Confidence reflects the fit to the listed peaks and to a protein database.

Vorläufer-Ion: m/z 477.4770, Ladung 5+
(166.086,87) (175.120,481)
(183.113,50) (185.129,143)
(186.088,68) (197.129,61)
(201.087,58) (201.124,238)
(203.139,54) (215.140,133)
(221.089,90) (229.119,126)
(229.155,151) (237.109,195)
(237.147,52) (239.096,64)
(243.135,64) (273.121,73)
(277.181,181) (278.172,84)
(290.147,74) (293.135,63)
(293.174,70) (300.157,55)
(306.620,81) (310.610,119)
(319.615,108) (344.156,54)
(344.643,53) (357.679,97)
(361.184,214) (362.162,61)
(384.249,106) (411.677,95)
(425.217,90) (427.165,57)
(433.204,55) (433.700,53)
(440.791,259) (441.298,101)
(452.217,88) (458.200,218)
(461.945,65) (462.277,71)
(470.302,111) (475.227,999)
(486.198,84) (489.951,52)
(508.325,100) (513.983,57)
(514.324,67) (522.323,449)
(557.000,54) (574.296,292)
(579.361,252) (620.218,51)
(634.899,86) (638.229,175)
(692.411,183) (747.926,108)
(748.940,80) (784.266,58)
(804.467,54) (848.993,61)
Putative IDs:
1. RRIEIVLYPKDLAEIVNADR [99%]
PTMs: none; Chemical formula: C106H179N31O31; Mass error: +4.3 ppm; Share of listed intensity explained: 57%; Protein match: OmpA-like domain-containing protein (NITMOv2_2507, A0A0K2GD97); Location: 494-513; Cleavage: one end was not made by the enzyme; Order not fixed by the main ion series: R1-E4, I5-V6, P9-K10, L12-E14
Assignments: y1 = 175.120, y2 = 290.147, y3 = 361.184, y4 = 475.227, y5 = 574.296, b4^2 = 278.172, b6^2 = 384.249, b7^2 = 440.791, b8^2 = 522.323, b10^2 = 634.899, b11^2 = 692.411, b11^3 = 461.945, b14^2 = 848.993, y2-NH3 = 273.121, y3-NH3 = 344.156, y4-NH3 = 458.200, int(LA) = 185.129, int(NA) = 186.088, int(AE) = 201.087, int(DL-CO) = 201.124, int(IE-CO) = 215.140, int(DL) = 229.119, int(IE) = 243.135, int(DLA) = 300.157, b11^3 isotope = 462.277

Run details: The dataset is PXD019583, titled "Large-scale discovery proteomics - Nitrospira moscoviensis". The sample is from Nitrospira moscoviensis. Sample details: strain: M-1; genome: NZ_CP011801.1; material: cells; medium: NOB mineral salts medium with nitrite; setting: membrane bioreactor, steady state; extract: membrane protein fraction (DDM solubilised). The proteins had been digested by chymotrypsin. Which instrument? Q Exactive.